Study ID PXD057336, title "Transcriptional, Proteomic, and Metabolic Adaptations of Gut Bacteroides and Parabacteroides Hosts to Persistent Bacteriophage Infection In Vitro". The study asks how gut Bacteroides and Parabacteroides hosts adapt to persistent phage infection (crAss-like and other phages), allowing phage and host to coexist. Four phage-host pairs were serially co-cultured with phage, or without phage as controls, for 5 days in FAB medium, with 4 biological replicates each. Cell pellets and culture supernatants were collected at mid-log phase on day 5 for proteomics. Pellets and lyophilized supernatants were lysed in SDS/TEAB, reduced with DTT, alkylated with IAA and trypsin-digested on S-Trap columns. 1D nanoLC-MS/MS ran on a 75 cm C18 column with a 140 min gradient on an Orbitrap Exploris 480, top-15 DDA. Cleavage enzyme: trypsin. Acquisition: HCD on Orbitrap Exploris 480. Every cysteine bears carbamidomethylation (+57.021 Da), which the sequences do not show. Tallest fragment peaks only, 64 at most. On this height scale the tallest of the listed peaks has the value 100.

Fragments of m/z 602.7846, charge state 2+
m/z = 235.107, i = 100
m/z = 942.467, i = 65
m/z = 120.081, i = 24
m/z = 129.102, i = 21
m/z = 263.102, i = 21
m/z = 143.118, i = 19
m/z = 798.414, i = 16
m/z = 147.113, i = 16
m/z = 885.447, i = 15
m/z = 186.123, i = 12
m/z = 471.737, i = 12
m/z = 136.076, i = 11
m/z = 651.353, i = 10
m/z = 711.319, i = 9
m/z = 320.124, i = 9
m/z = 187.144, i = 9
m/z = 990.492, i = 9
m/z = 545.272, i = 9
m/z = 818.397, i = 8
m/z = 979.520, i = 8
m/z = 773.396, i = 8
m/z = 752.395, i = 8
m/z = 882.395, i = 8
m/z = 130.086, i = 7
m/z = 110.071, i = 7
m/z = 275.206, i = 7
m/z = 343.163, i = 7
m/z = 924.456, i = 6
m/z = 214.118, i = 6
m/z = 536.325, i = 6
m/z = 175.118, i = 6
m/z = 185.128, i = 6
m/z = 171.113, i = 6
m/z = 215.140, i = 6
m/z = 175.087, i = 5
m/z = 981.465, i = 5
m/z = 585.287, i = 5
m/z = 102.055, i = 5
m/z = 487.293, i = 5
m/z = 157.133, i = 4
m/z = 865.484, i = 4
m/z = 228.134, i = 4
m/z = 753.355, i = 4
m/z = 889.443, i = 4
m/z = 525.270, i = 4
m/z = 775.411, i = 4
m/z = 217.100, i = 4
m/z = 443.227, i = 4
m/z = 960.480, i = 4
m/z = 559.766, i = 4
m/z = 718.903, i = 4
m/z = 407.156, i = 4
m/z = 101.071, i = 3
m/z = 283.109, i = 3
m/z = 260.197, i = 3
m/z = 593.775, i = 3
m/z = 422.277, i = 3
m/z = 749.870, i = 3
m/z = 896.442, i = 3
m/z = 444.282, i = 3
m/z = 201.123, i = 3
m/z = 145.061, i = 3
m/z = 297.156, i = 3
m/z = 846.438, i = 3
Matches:
1. DFGSFDNFKK (prob. 99%)
Formula: C56H77N13O17
Error: -1.2 ppm
Bond coverage: 7 of 9
Order not fixed by the main ion series: F5-N7
What each peak is: [(120.081, "imm(F)"), (129.102, "y1-18"), (130.086, "y1-17"), (145.061, "internal-GS"), (147.113, "y1"), (235.107, "a2"), (263.102, "b2"), (275.206, "y2"), (320.124, "b3"), (407.156, "b4"), (422.277, "y3"), (443.227, "y7^2+"), (471.737, "y8^2+"), (545.272, "y9^2+"), (593.775, "precursor-18^2+"), (798.414, "y6"), (885.447, "y7"), (924.456, "y8-18"), (942.467, "y8")]